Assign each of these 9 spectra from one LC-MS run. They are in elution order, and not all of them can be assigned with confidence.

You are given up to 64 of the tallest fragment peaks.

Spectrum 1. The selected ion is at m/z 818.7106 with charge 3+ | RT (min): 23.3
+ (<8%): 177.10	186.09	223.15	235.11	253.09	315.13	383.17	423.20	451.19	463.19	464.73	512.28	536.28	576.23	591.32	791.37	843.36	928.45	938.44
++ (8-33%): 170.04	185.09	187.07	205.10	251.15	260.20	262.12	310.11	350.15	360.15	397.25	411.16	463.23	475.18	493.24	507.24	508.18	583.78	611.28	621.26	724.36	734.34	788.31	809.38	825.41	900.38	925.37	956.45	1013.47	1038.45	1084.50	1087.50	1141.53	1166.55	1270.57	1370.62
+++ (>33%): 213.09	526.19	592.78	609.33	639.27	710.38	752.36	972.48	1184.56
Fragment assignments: 1184.56 -> y(10); 609.33 -> y(5); 592.78 -> y(10)^2; 213.09 -> internal PD; 710.38 -> y(6); 972.48 -> y(8); 397.25 -> y(3); 1087.50 -> y(9); 187.07 -> internal EG; 825.41 -> y(7); 475.18 -> internal PDFD; 185.09 -> internal PD-CO; 350.15 -> internal PDH; 1166.55 -> y(10)-H2O; 251.15 -> internal HI; 1370.62 -> y(12); 262.12 -> internal GFG; 205.10 -> internal GF; 463.23 -> internal PDHI; 583.78 -> y(10)-H2O^2; 260.20 -> y(2); 360.15 -> internal PDF; 576.23 -> internal PDFDT; 177.10 -> internal GF-CO; 186.09 -> internal GAG; 253.09 -> internal DH; 591.32 -> y(5)-H2O; 451.19 -> internal TPDH; 512.28 -> y(4); 315.13 -> internal GAGE; 223.15 -> internal HI-CO
Top hit: SEGIDIIGFGAGEPDFDTPDHIK with an aluminium ion in place of three protons (+23.958 Da) (unlocalised) 0.90

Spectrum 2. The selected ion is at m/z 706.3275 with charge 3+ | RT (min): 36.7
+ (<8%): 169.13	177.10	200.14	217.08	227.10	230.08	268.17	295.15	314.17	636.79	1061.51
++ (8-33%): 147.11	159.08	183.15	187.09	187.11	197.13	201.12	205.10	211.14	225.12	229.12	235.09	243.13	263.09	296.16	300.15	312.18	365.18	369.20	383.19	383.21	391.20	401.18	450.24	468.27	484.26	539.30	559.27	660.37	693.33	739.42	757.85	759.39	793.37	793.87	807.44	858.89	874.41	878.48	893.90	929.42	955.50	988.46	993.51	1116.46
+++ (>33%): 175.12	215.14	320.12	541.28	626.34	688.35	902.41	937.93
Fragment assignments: none made
Top hit: no reliable match

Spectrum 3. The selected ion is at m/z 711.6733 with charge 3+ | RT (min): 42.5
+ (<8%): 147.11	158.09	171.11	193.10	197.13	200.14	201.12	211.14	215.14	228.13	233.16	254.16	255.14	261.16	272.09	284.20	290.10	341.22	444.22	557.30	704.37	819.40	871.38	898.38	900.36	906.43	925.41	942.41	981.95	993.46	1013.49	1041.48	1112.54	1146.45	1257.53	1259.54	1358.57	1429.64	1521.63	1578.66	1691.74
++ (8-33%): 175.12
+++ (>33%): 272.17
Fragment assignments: 272.17 -> y(2); 175.12 -> y(1); 171.11 -> b(2); 255.14 -> y(2)-NH3; 1041.48 -> b(10); 942.41 -> b(9); 993.46 -> y(9); 444.22 -> y(4); 871.38 -> b(8); 704.37 -> y(6); 1013.49 -> a(10); 557.30 -> y(5); 925.41 -> y(17)^2; 906.43 -> y(8); 254.16 -> y(2)-H2O; 819.40 -> y(7); 1429.64 -> b(14); 290.10 -> internal SSD; 158.09 -> y(1)-NH3; 261.16 -> internal FI; 233.16 -> internal FI-CO; 341.22 -> b(4); 284.20 -> b(3); 981.95 -> y(18)^2; 272.09 -> internal SSD-H2O
Top hit: GILGYTEDAVVSSDFIGDPR and a sodium ion in place of a proton (+21.982 Da), position not fixed by the fragments 0.90

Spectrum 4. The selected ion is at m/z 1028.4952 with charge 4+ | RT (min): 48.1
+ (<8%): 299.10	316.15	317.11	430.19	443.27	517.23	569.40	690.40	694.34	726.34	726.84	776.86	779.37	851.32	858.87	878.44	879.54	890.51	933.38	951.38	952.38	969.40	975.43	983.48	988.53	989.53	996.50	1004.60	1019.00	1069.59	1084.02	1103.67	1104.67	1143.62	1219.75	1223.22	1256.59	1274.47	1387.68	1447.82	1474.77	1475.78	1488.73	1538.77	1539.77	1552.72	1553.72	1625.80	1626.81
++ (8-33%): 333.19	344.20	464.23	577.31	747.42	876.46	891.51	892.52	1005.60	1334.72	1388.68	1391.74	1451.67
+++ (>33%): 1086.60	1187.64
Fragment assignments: 344.20 -> b(3); 1451.67 -> y(12); 1388.68 -> y(12)-CH4SO M+1; 726.84 -> y(12)^2 M+1; 726.34 -> y(12)^2; 1387.68 -> y(12)-CH4SO; 776.86 -> y(13)^2; 443.27 -> b(4); 858.87 -> b(15)^2; 1553.72 -> y(13) M+1; 1488.73 -> y(13)-CH4SO; 1552.72 -> y(13); 694.34 -> y(12)-CH4SO^2; 975.43 -> y(8); 1084.02 -> y(19)^2
Top hit: MIVVVDDEDRENEGDLLMAAELVTPEHINFM(ox)ATYGR as its M+2 isotope 0.60

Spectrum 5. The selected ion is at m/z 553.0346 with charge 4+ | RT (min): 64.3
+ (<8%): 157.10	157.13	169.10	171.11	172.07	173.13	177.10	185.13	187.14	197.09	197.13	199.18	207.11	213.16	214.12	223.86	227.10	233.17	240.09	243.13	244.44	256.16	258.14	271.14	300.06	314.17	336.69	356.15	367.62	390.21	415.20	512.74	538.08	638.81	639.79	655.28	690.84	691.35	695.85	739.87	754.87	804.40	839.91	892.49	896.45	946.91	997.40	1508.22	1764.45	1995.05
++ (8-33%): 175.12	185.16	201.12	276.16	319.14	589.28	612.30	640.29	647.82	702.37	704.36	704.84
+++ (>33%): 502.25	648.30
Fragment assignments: 502.25 -> y(4); 589.28 -> y(5); 702.37 -> y(6); 647.82 -> y(12)^2; 612.30 -> y(11)^2; 319.14 -> internal NGF; 276.16 -> y(2); 704.36 -> y(13)^2; 739.87 -> y(14)^2; 804.40 -> y(15)^2; 695.85 -> y(13)-NH3^2; 896.45 -> y(17)^2; 258.14 -> y(2)-H2O; 356.15 -> internal PEE; 839.91 -> y(16)^2; 271.14 -> b(3); 638.81 -> y(12)-H2O^2; 256.16 -> internal ALA; 197.09 -> b(2)-NH3; 214.12 -> b(2); 314.17 -> internal IAE
Top hit: VNGFIAEALAVGDLVLSPEEK and a potassium ion in place of a proton (+37.956 Da), position not fixed by the fragments 0.90

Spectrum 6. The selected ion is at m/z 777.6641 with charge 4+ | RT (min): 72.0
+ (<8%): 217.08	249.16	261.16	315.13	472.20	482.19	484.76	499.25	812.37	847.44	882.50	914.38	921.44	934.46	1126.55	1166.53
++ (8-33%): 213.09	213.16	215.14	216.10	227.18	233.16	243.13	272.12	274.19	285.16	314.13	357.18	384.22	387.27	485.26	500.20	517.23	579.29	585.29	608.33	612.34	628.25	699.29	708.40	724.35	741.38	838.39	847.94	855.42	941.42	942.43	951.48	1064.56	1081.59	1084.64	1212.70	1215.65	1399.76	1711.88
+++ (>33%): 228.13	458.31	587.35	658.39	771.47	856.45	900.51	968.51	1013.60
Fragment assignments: 658.39 -> y(6); 900.51 -> y(8); 771.47 -> y(7); 587.35 -> y(5); 228.13 -> b(2); 968.51 -> b(9); 458.31 -> y(4); 856.45 -> y(16)^2; 1013.60 -> y(9); 951.48 -> b(9)-NH3; 285.16 -> b(3); 855.42 -> b(8); 500.20 -> internal PDTGE; 1084.64 -> y(10); 628.25 -> internal PDTGEQ; 216.10 -> internal SQ; 227.18 -> internal LI; 1081.59 -> b(10); 243.13 -> internal IE; 274.19 -> y(2); 213.16 -> internal IV; 1212.70 -> y(11); 213.09 -> internal PD; 314.13 -> internal PDT; 847.94 -> y(16)-NH3^2; 384.22 -> b(4); 741.38 -> b(7); 387.27 -> y(3); 724.35 -> b(7)-NH3; 272.12 -> internal GVD; 1711.88 -> y(16); 215.14 -> internal IE-CO; 1064.56 -> b(10)-NH3; 357.18 -> internal IEN; 612.34 -> b(6); 838.39 -> b(8)-NH3; 315.13 -> internal GEQ; 499.25 -> b(5); 847.44 -> y(16)-H2O^2; 217.08 -> internal DT; 882.50 -> y(8)-H2O; 472.20 -> internal DIEN
Top hit: NLGVDIENLIVSQPDTGEQALEIAEALVR as its M+1 isotope 0.98
Elemental formula: C134H224N36O48; Explained intensity: 82%; Backbone bonds with an ion: 20 of 28; Stretches of unproven order: N1-L2, V11-Q13, P14-E18, V28-R29

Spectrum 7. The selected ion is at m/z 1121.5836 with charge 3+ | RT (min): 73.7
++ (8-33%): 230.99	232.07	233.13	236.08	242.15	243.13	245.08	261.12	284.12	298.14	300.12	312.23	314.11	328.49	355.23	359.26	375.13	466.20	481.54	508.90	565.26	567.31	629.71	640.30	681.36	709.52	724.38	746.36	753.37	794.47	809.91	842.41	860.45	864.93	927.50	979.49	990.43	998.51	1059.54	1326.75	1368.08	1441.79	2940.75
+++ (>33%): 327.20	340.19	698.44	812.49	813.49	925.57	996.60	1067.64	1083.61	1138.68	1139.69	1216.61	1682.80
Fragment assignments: 813.49 -> y(7) M+1; 812.49 -> y(7); 996.60 -> y(9); 327.20 -> internal AAAI; 1139.69 -> y(11) M+1; 1067.64 -> y(10); 1216.61 -> b(11)-H2O; 340.19 -> internal PEL; 1138.68 -> y(11); 698.44 -> y(6); 925.57 -> y(8); 359.26 -> y(3); 1326.75 -> y(13); 242.15 -> b(2); 355.23 -> b(3); 794.47 -> y(7)-H2O; 927.50 -> b(8)-H2O; 375.13 -> internal DGMA
Top hit: QILM(ox)TLQTMASLVETSGVDGMAAAINPELLVK as its M+2 isotope 0.75; QILMTLQ(deam)TM(ox)ASLVETSGVDGMAAAINPELLVK as its M+1 isotope 0.10; QILMTLQTM(ox)ASLVETSGVDGMAAAINPELLVK as its M+2 isotope 0.05

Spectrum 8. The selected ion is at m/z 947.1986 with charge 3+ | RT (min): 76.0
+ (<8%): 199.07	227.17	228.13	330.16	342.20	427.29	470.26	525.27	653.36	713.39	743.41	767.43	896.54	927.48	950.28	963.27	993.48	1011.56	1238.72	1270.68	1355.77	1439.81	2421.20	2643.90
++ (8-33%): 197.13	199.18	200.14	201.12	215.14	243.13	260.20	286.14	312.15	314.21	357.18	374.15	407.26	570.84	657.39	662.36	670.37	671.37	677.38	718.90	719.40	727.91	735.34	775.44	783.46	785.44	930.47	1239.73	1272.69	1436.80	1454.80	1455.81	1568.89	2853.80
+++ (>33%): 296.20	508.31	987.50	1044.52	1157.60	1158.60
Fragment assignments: 1044.52 -> y(10); 1158.60 -> y(11) M+1; 508.31 -> y(4); 1157.60 -> y(11); 296.20 -> b(3)-H2O; 987.50 -> y(9); 1455.81 -> b(13) M+1; 671.37 -> y(5); 215.14 -> b(2); 200.14 -> internal NL-CO; 727.91 -> b(13)^2; 930.47 -> y(8); 719.40 -> b(13)-NH3^2; 197.13 -> b(2)-H2O; 677.38 -> b(12)^2; 718.90 -> b(13)-H2O^2; 407.26 -> y(3); 199.18 -> internal LL-CO; 260.20 -> y(2); 314.21 -> b(3); 201.12 -> internal TV; 1454.80 -> b(13); 357.18 -> internal IEN; 1436.80 -> b(13)-H2O; 243.13 -> internal IE; 775.44 -> b(14)-H2O^2; 1239.73 -> b(11) M+1; 312.15 -> internal DTL-H2O; 783.46 -> b(7); 670.37 -> b(6); 1011.56 -> b(9); 227.17 -> internal LL; 1270.68 -> y(12); 896.54 -> b(8); 470.26 -> internal IENL; 228.13 -> internal NL; 427.29 -> b(4); 1238.72 -> b(11); 653.36 -> b(6)-NH3; 342.20 -> internal VIE; 525.27 -> internal YTFL; 330.16 -> internal DTL
Top hit: ITVIENLLDKVDTLIIGGGMAYTFLK as its M+2 isotope 0.99
Elemental formula: C131H217N29O38S; Explained intensity: 80%; Backbone bonds with an ion: 19 of 25; Stretches of unproven order: I1-T2, E5-N6, K10-V11, G19-A21, L25-K26

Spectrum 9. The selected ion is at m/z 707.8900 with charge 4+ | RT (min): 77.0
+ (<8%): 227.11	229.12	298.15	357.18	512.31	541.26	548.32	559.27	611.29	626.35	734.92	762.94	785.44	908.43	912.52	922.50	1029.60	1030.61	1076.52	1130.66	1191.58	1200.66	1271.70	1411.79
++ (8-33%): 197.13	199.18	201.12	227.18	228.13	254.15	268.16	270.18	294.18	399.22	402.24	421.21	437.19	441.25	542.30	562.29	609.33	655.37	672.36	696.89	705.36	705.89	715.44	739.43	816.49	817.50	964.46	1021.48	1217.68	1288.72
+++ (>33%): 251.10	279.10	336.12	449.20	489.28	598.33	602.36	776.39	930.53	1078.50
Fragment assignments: 1078.50 -> y(10); 776.39 -> y(6); 1021.48 -> y(9); 705.36 -> y(5); 294.18 -> y(2); 542.30 -> y(4); 270.18 -> b(3); 696.89 -> b(13)-H2O^2; 441.25 -> y(3); 705.89 -> b(13)^2; 399.22 -> internal GVIE; 739.43 -> b(7); 609.33 -> b(6)-NH3; 655.37 -> b(12)^2; 964.46 -> y(8); 228.13 -> internal IGG; 512.31 -> b(5); 1191.58 -> y(11); 357.18 -> internal IEN; 548.32 -> b(10)^2; 626.35 -> b(6)
Top hit: IGVIENLIDKVDTLIIGGGMAYTFFK as its M+1 isotope 0.99
Elemental formula: C132H211N29O37S; Explained intensity: 34%; Backbone bonds with an ion: 16 of 25; Stretches of unproven order: I1-V3, I4-E5, I8-K10, V11-D12, G19-M20, F25-K26

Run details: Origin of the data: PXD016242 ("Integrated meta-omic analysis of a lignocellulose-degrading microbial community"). Cells separated from substrate by centrifugation, bead-beating lysis, SDS-PAGE with each lane cut into 16 slices, in-gel trypsin digestion, C18 desalting; nanoLC-MS/MS on Q Exactive, 90 min gradient, data-dependent top-10, label-free quantification. Sample details: organism: SEM1b microbial consortium (Ruminiclostridium thermocellum, Coprothermobacter proteolyticus, Methanothermobacter thermautotrophicus and others); material: cells from culture; medium: spruce cellulose medium; time: 18 h. Digested with trypsin. Spectra were acquired by HCD fragmentation; the instrument was Q Exactive.